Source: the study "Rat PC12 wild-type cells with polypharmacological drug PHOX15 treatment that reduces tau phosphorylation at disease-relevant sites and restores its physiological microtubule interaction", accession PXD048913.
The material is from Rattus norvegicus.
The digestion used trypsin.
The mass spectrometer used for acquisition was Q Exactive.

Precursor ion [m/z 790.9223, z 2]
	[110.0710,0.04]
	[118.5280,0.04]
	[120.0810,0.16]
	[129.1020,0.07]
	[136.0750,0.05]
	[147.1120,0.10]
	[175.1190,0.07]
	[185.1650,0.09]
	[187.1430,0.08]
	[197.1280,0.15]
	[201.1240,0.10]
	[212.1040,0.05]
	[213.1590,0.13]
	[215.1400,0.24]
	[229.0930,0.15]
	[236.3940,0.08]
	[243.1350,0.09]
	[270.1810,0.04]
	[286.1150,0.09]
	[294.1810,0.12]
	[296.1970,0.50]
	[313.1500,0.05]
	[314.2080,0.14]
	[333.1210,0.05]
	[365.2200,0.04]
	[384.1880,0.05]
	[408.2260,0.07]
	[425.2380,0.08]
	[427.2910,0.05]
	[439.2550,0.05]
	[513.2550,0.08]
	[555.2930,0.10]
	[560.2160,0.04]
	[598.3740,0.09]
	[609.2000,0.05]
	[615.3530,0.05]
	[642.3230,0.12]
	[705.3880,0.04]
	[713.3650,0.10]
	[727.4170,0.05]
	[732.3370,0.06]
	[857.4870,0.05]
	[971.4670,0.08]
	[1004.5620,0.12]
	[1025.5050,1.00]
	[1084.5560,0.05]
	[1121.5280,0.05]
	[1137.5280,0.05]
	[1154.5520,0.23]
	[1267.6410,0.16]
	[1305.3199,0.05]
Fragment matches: 147.1120 [y1]; 294.1810 [y2]; 408.2260 [y3]; 555.2930 [y4]; 642.3230 [y5]; 713.3650 [y6]; 1025.5050 [y9]; 513.2550 [y9 2+]; 1154.5520 [y10]; 1267.6410 [y11]; 215.1400 [b2]; 314.2080 [b3]; 427.2910 [b4]; 129.1020 [y1-H2O]; 1137.5280 [y10-NH3]; 197.1280 [b2-H2O]; 296.1970 [b3-H2O]; 187.1430 [a2]; 185.1650 [internal VL-CO]; 201.1240 [internal TV]; 212.1040 [internal PN]; 213.1590 [internal VL]; 243.1350 [internal LE]; 313.1500 [internal PNT]; 384.1880 [internal PNTA]; 439.2550 [internal VLEP]; 120.0810 [F immonium]
Peptide call: LTVLEPNTASFNFK
P(correct): 0.99
Mods: none; Formula: C73H113N17O22; Monoisotopic mass: 1579.8246 Da; Mass error: +3.4 ppm; Matched intensity: 74%; Bonds covered: 10 of 13; From protein: Phosphatidylinositol-3,5-bisphosphate 3-phosphatase MTMR6 (Mtmr6, A0A0G2JXT6); Observed mass: 1579.830 Da; Order not shown by the fragments: L1-T2, P6-T8
Further peaks fit a co-eluting peptide: NNGAGYFLEHLAFK (2+, m/z 790.90): 229.0930 [b2]; 286.1150 [b3]; 365.2200 [y3]; 857.4870 [y7]; 1004.5620 [y8]